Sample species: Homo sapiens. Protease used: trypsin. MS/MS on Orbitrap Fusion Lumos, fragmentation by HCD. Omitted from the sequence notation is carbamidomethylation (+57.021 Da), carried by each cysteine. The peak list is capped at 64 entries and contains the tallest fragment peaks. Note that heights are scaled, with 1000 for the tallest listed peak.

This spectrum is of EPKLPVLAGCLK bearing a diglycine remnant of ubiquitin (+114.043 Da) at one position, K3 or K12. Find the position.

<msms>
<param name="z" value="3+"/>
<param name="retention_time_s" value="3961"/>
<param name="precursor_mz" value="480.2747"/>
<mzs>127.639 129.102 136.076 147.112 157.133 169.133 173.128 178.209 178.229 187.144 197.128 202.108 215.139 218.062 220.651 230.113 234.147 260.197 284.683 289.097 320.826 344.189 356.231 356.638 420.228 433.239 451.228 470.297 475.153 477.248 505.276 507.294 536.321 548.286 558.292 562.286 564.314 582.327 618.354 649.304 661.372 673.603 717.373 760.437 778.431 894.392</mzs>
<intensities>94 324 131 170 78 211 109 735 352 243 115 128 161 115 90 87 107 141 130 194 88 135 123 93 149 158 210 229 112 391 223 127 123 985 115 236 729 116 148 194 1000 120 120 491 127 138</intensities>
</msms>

y5 at 548.286, y6 at 661.372 and y7 at 760.437 will fit K3 but will not fit K12. Site assignment: K3 (EPK[GG]LPVLAGCLK).

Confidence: 99%
Assigned peaks: 129.10 is y1-18, 147.11 is y1, 169.13 is int PV-28, 197.13 is int PV, 260.20 is y2, 289.10 is int AGC, 356.23 is int K[GG]L, 420.23 is y3, 451.23 is b3-18, 477.25 is y4, 548.29 is y5, 564.31 is b4-18, 582.33 is b4, 661.37 is y6, 760.44 is y7